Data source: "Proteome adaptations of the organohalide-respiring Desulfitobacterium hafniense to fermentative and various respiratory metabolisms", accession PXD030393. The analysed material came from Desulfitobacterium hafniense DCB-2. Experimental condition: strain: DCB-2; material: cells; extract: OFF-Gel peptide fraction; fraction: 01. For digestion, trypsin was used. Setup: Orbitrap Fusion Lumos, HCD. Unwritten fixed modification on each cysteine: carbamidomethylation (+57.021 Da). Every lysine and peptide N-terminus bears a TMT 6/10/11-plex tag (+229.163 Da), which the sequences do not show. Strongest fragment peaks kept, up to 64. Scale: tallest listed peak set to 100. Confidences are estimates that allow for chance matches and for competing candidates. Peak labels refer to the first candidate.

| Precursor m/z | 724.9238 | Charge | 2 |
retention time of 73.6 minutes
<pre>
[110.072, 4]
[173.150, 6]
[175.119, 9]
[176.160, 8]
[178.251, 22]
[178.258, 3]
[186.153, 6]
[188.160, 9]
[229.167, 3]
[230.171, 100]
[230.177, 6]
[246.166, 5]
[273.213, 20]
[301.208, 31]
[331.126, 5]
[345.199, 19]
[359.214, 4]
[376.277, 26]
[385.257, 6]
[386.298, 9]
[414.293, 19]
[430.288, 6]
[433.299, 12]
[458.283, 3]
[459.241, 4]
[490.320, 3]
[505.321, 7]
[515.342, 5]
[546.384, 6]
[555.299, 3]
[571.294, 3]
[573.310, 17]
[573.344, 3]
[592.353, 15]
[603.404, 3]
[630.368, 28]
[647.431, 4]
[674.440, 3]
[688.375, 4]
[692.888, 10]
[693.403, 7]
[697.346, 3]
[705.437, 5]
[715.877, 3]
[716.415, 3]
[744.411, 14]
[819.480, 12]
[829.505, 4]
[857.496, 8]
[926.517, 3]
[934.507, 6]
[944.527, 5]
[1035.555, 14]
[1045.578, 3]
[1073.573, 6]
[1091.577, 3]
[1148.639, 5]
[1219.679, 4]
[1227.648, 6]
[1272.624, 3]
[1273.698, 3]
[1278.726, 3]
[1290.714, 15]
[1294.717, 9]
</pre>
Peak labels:
- intact tag, 230.171
- a1, 273.213
- b1, 301.208
- int. TDN, 331.126
- y1, 376.277
- a2, 386.298
- b2, 414.293
- y6-NH3++, 459.241
- y2, 505.321
- b3, 515.342
- y3, 592.353
- b4, 630.368
- y4, 705.437
- precursor-NH3++, 716.415
- b5, 744.411
- y5, 819.480
- a6, 829.505
- b6, 857.496
- b7-H2O, 926.517
- y6, 934.507
- b7, 944.527
- y7, 1035.555
- a8, 1045.578
- b8, 1073.573
- y8, 1148.639
Proposed sequence: AITDNLSEK
Confidence in the match: 0.99
Error: +2.9 ppm | Backbone bonds with an ion: 8 of 8 | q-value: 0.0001 | From protein: Ribosomal silencing factor RsfS (rsfS, B8FUR4) | Species: Desulfitobacterium hafniense | Order taken from the database: none